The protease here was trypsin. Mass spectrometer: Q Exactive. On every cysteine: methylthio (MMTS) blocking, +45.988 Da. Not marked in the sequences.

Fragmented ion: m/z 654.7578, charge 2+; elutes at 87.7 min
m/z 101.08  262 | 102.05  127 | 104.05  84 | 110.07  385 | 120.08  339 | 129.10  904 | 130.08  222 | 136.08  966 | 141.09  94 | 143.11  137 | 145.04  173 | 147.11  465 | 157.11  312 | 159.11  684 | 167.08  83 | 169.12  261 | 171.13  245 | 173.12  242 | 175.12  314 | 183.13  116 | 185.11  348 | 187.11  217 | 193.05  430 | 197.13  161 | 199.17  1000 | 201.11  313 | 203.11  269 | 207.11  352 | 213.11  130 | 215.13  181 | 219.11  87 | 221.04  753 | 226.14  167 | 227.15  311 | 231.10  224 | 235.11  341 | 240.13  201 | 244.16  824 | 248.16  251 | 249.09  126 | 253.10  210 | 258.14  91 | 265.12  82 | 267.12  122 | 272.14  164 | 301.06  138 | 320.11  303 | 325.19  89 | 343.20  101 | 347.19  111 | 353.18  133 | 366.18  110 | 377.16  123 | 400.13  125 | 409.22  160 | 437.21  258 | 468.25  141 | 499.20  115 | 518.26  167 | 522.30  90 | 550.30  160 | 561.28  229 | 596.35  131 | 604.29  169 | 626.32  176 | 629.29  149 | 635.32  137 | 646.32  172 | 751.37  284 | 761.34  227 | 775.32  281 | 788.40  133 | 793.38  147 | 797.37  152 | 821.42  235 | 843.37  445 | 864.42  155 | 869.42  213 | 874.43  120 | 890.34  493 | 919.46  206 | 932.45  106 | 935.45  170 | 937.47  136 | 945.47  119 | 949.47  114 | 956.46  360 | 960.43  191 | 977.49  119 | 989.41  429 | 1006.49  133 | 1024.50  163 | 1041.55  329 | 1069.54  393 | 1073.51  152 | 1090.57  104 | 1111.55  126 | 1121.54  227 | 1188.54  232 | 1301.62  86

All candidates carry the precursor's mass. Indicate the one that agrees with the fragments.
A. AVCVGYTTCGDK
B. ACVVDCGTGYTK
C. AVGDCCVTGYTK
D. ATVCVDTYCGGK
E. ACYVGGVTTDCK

Best fit: B

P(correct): 99%
Interpreted peaks:
mz,ion
136.08,Imm-Y
129.10,y1-18
221.04,b2
890.34,y8
147.11,y1
193.05,a2
989.41,y9
320.11,b3
775.32,y7
248.16,y2
626.32,y6
468.25,y4